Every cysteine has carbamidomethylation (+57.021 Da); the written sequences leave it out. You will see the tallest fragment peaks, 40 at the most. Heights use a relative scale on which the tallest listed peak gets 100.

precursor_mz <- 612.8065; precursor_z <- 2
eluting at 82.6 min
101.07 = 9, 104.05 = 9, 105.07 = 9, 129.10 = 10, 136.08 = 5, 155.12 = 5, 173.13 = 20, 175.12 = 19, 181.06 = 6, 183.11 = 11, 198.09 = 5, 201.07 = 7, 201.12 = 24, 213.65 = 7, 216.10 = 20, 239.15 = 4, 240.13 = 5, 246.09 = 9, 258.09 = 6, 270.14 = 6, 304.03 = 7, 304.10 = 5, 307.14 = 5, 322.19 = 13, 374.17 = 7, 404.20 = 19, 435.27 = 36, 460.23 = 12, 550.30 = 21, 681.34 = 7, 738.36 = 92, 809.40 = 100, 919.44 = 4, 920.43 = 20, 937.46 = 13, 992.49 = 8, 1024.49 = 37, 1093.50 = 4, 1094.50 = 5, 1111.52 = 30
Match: LSSQAGMDIFR
Probability correct: 99%
PTMs: none | Molecular formula: C52H85N15O17S | Cleavages seen: 10 of 10 | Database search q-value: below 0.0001 | Observed mass: 1223.598 Da | Order taken from the database: none
Peak assignments:
imm Q 101.07
imm M 104.05
a2 173.13
y1 175.12
b2-18 183.11
internal SQ-18 198.09
b2 201.12
internal SQ 216.10
b3-18 270.14
internal GMD 304.10
y2 322.19
internal SSQA 374.17
y3 435.27
y8-18^2+ 460.23
y4 550.30
y5 681.34
y6 738.36
y7 809.40
y8-18 919.44
y8-17 920.43
y8 937.46
y9 1024.49
y10-18 1093.50
y10-17 1094.50
y10 1111.52

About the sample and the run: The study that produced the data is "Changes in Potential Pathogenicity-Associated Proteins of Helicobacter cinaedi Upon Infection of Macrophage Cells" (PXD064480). Species of origin: Helicobacter cinaedi CCUG 18818 = ATCC BAA-847. Sample details: strain: ATCC BAA-847. The protease here was trypsin. Which instrument? Q Exactive HF.